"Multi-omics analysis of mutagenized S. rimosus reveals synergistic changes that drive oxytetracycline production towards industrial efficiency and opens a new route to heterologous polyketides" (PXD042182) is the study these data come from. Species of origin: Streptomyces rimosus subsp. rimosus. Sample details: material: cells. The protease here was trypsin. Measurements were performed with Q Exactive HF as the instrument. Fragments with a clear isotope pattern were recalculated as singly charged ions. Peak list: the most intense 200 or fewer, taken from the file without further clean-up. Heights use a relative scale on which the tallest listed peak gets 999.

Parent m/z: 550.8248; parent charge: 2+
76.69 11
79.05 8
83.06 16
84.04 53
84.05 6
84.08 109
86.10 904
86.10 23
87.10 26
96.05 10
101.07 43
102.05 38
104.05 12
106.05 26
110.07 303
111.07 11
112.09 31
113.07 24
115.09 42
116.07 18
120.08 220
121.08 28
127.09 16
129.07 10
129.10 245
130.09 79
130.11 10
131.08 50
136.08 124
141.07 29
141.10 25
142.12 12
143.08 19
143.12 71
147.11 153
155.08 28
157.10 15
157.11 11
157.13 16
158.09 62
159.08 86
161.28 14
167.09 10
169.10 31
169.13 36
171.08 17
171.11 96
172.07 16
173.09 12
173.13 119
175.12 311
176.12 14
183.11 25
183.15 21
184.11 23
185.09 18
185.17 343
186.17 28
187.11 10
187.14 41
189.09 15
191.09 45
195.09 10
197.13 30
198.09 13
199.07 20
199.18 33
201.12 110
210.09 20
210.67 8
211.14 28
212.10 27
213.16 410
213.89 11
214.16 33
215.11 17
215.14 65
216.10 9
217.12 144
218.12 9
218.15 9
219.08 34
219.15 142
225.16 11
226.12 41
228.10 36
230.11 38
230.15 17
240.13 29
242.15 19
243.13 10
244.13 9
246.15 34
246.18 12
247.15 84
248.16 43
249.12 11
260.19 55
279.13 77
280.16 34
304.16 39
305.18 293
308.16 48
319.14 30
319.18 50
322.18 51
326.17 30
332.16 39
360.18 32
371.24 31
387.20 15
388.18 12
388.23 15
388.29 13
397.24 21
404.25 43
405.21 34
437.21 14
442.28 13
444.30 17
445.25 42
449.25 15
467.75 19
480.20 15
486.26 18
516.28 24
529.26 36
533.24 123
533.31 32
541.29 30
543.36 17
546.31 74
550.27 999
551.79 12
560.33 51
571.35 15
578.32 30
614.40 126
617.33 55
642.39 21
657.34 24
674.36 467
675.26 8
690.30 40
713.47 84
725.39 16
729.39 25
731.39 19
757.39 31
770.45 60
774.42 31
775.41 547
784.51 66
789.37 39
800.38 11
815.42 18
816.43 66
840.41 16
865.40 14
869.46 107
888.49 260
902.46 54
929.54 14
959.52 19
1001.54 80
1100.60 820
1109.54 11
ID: VLITGATGGVGR [99%]
Theoretical neutral mass: 1099.6350 Da | Explained intensity: 32% | Cleavages seen: 5 of 11 | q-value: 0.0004 | Taxon: Streptomyces rimosus | Order not shown by the fragments: V1-L2, G5-A6, T7-G11
Annotation: y(1)+ (175.12) | y(6)+ (546.31) | y(8)+ (674.36) | y(9)+ (775.41) | y(10)+ (888.49) | b(2)+ (213.16) | y(1)-H2O+ (157.11) | y(1)-NH3+ (158.09) | y(2)-NH3+ (215.11) | y(9)-H2O+ (757.39) | a(2)+ (185.17) | int. TGG-H2O (198.09) | int. TGA-H2O (212.10) | int. TGG (216.10) | int. TGA (230.11) | immonium L/I (86.10) | immonium R-NH3 (112.09) | immonium L/I isotope (87.10) | y(1)+ isotope (176.12) | a(2)+ isotope (186.17) | b(2)+ isotope (214.16)